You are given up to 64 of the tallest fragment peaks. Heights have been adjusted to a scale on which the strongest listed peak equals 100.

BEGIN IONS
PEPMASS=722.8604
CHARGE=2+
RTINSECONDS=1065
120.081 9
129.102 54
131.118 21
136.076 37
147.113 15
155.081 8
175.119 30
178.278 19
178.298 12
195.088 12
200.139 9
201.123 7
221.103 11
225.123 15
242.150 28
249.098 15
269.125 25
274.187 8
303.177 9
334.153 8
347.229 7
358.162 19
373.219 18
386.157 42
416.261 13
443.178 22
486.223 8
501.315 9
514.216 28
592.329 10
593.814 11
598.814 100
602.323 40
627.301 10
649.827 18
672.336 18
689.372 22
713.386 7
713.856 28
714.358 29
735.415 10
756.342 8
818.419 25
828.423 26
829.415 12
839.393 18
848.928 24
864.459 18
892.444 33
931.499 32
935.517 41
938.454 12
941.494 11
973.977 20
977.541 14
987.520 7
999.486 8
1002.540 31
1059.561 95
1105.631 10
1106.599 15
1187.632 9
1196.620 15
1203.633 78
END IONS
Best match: [-17.0265]-QHHGALEC[+57.0215]LLQR
Assignment confidence: 99%
Mods: cyclisation to pyroglutamate on the N-terminus and carbamidomethylation on C8 | Elemental formula: C61H97N21O18S | Theoretical neutral mass: 1443.7041 Da | Mass error: +1.5 ppm | Matched intensity: 46% | Bonds covered: 9 of 11 | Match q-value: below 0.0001 | From protein: Piwi-like protein 2 (Piwil2, Q8CDG1) | Organism: Mus musculus | Observed mass: 1443.706 Da | Stretches of unproven order: Q1-H2, C8-L9
Peak identities:
* 598.814 = y10^2
* 1059.561 = y9
* 386.157 = b3
* 931.499 = y7
* 1002.540 = y8
* 175.119 = y1
* 714.358 = precursor-18^2+i
* 242.150 = int. LQ
* 713.856 = precursor-18^2
* 514.216 = b5
* 818.419 = y6
* 443.178 = b4
* 689.372 = y5
* 358.162 = a3
* 249.098 = b2
* 1196.620 = y10
* 416.261 = y3
* 195.088 = int. HG
* 221.103 = a2
* 627.301 = b6
* 303.177 = y2
* 486.223 = a5
* 756.342 = b7

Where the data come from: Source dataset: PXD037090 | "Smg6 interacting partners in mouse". Organism of origin: Mus musculus. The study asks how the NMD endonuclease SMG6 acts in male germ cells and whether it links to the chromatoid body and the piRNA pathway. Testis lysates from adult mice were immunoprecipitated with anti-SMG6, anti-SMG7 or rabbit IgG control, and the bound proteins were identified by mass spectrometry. Sample details: material: chromatoid body from testis; genotype: Smg6 germ-cell conditional knockout (Ngn3-Cre); extract: DDX4 immunoprecipitation (chromatoid body isolation). Proteolytic enzyme: trypsin. Measured on LTQ Orbitrap Elite (HCD).